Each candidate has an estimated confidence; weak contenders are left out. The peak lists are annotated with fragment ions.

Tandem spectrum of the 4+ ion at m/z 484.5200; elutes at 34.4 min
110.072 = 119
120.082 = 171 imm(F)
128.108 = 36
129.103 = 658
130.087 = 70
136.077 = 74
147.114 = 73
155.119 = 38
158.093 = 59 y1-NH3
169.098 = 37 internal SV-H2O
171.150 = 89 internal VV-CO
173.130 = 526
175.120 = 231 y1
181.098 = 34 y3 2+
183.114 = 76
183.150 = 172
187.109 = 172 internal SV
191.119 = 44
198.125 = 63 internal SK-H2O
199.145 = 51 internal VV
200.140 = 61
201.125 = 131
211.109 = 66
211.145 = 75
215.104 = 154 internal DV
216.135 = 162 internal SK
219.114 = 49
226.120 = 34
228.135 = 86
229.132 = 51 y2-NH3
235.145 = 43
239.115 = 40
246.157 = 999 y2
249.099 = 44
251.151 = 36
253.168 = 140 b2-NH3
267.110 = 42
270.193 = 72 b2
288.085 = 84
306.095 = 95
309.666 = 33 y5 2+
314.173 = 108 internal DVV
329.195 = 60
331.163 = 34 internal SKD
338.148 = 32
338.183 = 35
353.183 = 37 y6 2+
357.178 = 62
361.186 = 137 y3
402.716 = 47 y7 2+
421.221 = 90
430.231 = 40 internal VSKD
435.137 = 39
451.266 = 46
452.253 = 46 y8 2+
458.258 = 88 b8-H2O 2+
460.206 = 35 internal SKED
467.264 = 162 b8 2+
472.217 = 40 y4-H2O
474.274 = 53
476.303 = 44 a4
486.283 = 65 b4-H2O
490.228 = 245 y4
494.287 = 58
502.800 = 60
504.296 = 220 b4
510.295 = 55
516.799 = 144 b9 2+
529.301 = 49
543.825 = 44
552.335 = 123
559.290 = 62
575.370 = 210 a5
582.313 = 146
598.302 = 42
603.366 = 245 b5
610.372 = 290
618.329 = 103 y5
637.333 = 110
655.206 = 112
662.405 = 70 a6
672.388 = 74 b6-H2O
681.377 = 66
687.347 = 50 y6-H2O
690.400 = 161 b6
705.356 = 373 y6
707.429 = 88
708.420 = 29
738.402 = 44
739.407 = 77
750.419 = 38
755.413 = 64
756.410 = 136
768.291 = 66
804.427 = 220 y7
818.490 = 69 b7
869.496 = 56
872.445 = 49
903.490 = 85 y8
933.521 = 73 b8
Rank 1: IRFSVSKDVVVSKEDAR (prob. 90%)
Mods: none; Explained intensity: 53%; Taxon: Homo sapiens; Measured neutral mass: 1934.051 Da

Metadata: Sample species: Homo sapiens. Enzyme used for proteolysis: trypsin. Fragment ions were generated by HCD.